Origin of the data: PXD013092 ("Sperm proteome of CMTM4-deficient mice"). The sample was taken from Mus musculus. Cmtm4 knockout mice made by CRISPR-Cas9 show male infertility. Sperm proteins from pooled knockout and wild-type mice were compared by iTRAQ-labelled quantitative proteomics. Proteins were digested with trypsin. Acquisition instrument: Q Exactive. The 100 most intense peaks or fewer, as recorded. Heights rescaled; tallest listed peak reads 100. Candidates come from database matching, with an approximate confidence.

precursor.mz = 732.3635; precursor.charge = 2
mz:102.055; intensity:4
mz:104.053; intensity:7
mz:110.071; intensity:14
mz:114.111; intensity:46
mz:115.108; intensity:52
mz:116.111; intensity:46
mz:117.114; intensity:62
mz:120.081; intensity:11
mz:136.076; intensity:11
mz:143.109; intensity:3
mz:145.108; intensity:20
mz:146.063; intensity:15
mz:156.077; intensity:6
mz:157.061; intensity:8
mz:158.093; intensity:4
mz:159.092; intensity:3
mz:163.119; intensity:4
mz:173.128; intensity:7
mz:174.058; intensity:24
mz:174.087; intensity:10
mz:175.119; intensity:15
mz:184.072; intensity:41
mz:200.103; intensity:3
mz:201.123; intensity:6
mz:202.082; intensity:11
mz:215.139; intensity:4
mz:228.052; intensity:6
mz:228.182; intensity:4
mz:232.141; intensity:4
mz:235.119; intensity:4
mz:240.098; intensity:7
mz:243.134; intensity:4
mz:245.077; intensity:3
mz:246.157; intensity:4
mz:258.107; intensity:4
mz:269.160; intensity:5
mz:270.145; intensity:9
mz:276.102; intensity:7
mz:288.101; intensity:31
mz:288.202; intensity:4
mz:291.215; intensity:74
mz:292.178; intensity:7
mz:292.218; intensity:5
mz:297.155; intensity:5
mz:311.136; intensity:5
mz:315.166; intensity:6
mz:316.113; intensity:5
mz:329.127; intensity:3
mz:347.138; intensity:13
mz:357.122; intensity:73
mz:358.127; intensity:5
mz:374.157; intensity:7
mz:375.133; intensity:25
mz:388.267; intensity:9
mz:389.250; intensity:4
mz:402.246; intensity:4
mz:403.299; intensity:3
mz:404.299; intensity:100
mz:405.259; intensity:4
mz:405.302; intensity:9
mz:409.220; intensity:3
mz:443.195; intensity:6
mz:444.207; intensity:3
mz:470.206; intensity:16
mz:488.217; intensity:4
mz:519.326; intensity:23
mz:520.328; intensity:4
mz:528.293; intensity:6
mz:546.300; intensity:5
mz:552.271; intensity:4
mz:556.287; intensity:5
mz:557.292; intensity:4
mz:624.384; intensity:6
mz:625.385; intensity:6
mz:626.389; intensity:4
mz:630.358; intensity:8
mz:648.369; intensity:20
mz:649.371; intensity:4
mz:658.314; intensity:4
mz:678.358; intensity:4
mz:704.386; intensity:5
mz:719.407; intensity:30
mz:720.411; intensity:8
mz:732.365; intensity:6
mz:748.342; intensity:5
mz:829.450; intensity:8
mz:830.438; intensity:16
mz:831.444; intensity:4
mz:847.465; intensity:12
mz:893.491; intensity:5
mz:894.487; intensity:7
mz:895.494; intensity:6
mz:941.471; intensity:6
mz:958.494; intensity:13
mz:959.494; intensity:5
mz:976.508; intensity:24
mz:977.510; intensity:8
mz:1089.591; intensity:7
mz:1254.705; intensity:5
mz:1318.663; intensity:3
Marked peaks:
291.215  y_1
404.299  y_2
519.326  y_3
648.369  y_4
719.407  y_5
847.465  y_6
976.508  y_7
1089.591  y_8
174.058  b_1
288.101  b_2
375.133  b_3
488.217  b_4
630.358  y_4-18
829.450  y_6-18
830.438  y_6-17
958.494  y_7-18
357.122  b_3-18
470.206  b_4-18
146.063  a_1
347.138  a_3
732.365  precursor(2+)
173.128  internal-SL-28
174.087  internal-NS-28
184.072  internal-NS-18
200.103  internal-QA
201.123  internal-SL
202.082  internal-NS
215.139  internal-LE-28
240.098  internal-EQ-18
243.134  internal-LE
245.077  internal-ED
258.107  internal-EQ
297.155  internal-NSL-18
315.166  internal-NSL
316.113  internal-AED
444.207  internal-NSLE
102.055  Imm-E
104.053  Imm-M
145.108  intact tag
114.111  reporter
115.108  reporter
116.111  reporter
117.114  reporter
292.218  y_1 M+1
358.127  b_3-18 M+1
405.302  y_2 M+1
520.328  y_3 M+1
649.371  y_4 M+1
720.411  y_5 M+1
831.444  y_6-17 M+1
959.494  y_7-18 M+1
977.510  y_7 M+1
Interpretation: [Acetyl]-MNSLEQAEDLK[iTRAQ4plex]
Est. probability: 99%
Modifications: acetylation on the N-terminus and an iTRAQ 4-plex tag on K11
Calculated monoisotopic mass: 1462.7095 Da
Precursor error: +2.0 ppm
Matched intensity: 78%
Bond coverage: 10 of 10
Protein's organism: Mus musculus